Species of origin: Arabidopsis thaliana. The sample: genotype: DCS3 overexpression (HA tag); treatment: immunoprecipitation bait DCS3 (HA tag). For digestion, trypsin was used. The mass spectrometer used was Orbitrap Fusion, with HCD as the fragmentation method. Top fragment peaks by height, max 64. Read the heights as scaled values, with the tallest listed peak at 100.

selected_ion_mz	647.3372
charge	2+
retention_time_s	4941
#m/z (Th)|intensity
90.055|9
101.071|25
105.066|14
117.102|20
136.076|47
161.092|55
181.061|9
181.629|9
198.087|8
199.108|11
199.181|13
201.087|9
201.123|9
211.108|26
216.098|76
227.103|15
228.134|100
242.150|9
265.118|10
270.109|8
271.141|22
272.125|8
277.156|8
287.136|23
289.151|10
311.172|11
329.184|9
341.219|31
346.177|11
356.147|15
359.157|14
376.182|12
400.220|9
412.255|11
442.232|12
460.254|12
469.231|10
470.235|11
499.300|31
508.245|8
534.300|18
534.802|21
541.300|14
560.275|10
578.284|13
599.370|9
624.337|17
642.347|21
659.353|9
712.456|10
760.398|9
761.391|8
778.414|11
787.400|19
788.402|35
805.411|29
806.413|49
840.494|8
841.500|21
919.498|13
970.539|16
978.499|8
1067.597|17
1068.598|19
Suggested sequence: VQLAETYLSQAA 99%
PTMs: none; Monoisotopic mass: 1292.6612 Da; Mass error: -1.1 ppm; Backbone bonds with an ion: 10 of 11; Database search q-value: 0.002; Cleavage: one end was not made by the enzyme; Order not shown by the fragments: V1-Q2
Peak annotations: {"228.134": "b2", "161.092": "y2", "136.076": "imm Y", "341.219": "b3", "805.411": "b7", "211.108": "b2-NH3", "101.071": "imm Q", "287.136": "internal SQA", "271.141": "y3-H2O", "642.347": "b6", "787.400": "b7-H2O", "624.337": "b6-H2O", "359.157": "y4-NH3", "541.300": "b5", "442.232": "internal QLAE", "376.182": "y4", "311.172": "internal LSQ-H2O", "412.255": "b4", "289.151": "y3", "400.220": "internal LSQA", "329.184": "internal LSQ", "90.055": "y1", "272.125": "y3-NH3"}